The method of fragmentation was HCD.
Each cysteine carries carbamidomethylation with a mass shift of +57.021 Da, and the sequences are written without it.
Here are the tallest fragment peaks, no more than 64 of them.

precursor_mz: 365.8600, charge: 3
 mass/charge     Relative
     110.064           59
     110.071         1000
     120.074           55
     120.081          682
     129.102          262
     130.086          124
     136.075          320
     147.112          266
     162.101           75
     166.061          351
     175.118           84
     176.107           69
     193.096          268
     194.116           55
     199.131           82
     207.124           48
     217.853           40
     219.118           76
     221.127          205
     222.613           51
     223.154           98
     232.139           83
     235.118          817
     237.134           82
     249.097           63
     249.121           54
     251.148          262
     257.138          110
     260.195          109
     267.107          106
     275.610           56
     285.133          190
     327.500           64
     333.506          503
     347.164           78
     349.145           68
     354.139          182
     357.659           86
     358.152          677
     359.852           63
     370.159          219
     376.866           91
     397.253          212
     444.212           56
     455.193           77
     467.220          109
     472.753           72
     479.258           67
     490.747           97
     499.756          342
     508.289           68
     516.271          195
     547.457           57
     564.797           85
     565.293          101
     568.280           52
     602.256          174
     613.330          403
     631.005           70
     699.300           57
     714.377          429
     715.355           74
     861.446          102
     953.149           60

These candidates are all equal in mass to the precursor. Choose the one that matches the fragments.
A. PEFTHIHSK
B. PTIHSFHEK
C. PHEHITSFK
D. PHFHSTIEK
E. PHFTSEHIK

E, which is PHFTSEHIK. Matching b and y ions: 2 for A, 2 for B, 5 for C, 5 for D and 10 for E.

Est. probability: 90%
Peak identities: {"110.071": "imm(H)", "120.081": "imm(F)", "129.102": "y1-H2O", "130.086": "y1-NH3", "147.112": "y1", "199.131": "y3(2+)", "207.124": "a2", "221.127": "int FT-CO", "223.154": "int HI-CO", "235.118": "b2", "249.097": "int EH-H2O", "249.121": "int FT", "251.148": "int HI", "257.138": "int HF-CO", "260.195": "y2", "267.107": "int EH", "285.133": "int HF", "333.506": "y8(3+)", "354.139": "int SEH", "359.852": "parent-H2O(3+)", "397.253": "y3", "467.220": "int SEHI", "490.747": "y8-H2O(2+)", "499.756": "y8(2+)", "508.289": "y4-H2O", "613.330": "y5", "699.300": "b6", "714.377": "y6", "861.446": "y7"}